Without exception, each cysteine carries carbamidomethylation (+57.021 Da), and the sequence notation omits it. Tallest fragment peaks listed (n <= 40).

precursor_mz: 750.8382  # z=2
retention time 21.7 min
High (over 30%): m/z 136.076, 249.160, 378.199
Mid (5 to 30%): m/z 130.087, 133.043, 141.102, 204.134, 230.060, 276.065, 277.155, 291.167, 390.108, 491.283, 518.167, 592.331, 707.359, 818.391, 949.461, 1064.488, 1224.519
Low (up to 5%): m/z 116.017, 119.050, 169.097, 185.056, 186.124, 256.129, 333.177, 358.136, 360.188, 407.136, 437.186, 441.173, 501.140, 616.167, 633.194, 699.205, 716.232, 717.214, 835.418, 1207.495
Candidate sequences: unknown
Observed mass: 1499.662 Da

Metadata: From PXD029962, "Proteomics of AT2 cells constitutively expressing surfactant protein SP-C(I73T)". The sample is from Mus musculus. The digestion used trypsin. Instrument = Q Exactive HF; fragmentation = HCD.